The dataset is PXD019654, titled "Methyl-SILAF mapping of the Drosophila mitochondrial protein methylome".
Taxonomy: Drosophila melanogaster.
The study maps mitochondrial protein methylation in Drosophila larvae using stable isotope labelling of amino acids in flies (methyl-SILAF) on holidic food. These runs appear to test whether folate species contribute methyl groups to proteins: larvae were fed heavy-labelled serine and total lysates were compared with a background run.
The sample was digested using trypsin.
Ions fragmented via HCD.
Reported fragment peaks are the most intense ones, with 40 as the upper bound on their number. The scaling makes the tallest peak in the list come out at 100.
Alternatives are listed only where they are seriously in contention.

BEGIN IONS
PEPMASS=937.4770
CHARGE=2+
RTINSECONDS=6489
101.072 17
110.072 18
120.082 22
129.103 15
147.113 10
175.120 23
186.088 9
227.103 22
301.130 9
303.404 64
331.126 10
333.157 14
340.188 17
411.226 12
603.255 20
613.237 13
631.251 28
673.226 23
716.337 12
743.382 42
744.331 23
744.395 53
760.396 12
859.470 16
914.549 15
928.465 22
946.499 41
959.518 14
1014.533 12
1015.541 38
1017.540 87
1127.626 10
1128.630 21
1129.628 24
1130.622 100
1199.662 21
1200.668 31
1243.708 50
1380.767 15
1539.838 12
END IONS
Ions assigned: 175.120 = y1+ | 760.396 = y6+ | 859.470 = y7+ | 946.499 = y8+ | 1017.540 = y9+ | 1130.622 = y10+ | 1243.708 = y11+ | 1380.767 = y12+ | 331.126 = b3+ | 631.251 = b5+ | 744.331 = b6+ | 928.465 = b8+ | 613.237 = b5-H2O+ | 603.255 = a5+ | 716.337 = a6+ | 301.130 = internal YH | 101.072 = Imm-Q | 110.072 = Imm-H
ID: ESNYHLLASVQQSIER (99%)
Modified residues: none
Chemical formula: C80H128N24O28
Calculated mass: 1872.9330 Da
Mass error: +3.4 ppm
Intensity explained: 51%
Backbone bonds with an ion: 9 of 15
Protein match: Glutamate dehydrogenase, mitochondrial (Gdh, P54385)
Residues: 453-468
Taxon: Drosophila melanogaster
Measured neutral mass: 1872.939 Da